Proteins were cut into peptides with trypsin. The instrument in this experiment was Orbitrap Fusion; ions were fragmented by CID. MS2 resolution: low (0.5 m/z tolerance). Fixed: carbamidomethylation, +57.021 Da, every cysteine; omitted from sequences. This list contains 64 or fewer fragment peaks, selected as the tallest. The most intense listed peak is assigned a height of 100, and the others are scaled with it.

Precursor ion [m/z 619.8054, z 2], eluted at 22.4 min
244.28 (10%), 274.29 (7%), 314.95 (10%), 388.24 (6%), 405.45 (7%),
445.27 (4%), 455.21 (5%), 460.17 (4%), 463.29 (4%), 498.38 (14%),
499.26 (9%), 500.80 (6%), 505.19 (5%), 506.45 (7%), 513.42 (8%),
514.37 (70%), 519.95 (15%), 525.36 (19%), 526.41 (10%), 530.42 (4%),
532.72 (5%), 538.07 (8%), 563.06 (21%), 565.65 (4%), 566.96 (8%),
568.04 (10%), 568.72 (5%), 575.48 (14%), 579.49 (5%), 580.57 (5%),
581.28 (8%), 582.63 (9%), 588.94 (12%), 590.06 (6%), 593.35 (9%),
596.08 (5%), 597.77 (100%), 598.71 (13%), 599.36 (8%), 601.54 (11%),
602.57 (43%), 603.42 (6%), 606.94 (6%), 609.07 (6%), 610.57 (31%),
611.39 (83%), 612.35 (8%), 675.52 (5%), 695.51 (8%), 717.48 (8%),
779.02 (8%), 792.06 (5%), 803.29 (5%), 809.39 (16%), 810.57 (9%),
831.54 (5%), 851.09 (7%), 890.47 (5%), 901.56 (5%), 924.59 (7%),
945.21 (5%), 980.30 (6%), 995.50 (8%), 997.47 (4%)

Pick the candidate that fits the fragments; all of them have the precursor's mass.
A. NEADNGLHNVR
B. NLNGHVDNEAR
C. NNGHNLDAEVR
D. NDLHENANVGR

Select A (NEADNGLHNVR).

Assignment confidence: 0.99
Identified fragments: 610.57 parent-H2O^2, 563.06 y10^2, 525.36 y4, 809.39 y7, 498.38 y9^2, 244.28 b2, 314.95 b3, 810.57 y7 13C, 695.51 y6, 995.50 y9, 274.29 y2, 924.59 y8, 388.24 y3